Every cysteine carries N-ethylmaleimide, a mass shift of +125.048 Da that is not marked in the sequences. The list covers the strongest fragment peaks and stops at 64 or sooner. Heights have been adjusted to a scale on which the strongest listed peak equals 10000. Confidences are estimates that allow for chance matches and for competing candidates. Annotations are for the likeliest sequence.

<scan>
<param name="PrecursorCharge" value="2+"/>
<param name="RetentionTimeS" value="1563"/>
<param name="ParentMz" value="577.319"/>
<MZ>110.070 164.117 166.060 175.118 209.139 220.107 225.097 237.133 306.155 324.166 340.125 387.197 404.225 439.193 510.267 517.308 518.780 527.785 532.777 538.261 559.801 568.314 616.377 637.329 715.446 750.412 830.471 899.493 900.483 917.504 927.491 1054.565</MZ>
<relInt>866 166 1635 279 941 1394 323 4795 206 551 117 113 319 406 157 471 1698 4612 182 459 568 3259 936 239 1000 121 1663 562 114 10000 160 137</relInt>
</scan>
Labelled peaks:
| m/z | ion |
|---|---|
| 175.118 | y1 |
| 404.225 | y3 |
| 517.308 | y4 |
| 616.377 | y5 |
| 715.446 | y6 |
| 830.471 | y7 |
| 917.504 | y8 |
| 1054.565 | y9 |
| 527.785 | y9^2+ |
| 237.133 | b2 |
| 324.166 | b3 |
| 439.193 | b4 |
| 538.261 | b5 |
| 637.329 | b6 |
| 750.412 | b7 |
| 387.197 | y3-NH3 |
| 899.493 | y8-H2O |
| 900.483 | y8-NH3 |
| 518.780 | y9-H2O^2+ |
| 306.155 | b3-H2O |
| 209.139 | a2 |
| 510.267 | a5 |
| 568.314 | prec-H2O^2+ |
| 225.097 | internal-HS |
| 340.125 | internal-HSD |
| 110.070 | immonium H |
Ranked matches:
1) VHSDVVLTQR - firm
Chemical formula: C49H84N16O16
Calculated monoisotopic mass: 1152.6251 Da
Cleavages seen: 8 of 9
Neutral mass: 1152.623 Da

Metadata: Organisms in this study: Yarrowia lipolytica and Rhodotorula toruloides. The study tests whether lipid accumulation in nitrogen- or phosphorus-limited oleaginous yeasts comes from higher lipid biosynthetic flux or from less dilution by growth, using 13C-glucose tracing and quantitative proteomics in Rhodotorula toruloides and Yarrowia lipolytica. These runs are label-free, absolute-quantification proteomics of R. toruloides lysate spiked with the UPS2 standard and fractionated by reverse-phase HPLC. Recorded for this sample: strain: IFO0880; material: cells; method: label-free data-dependent acquisition, Orbitrap Fusion Lumos. Digestion protease: trypsin. Dissociation method: HCD.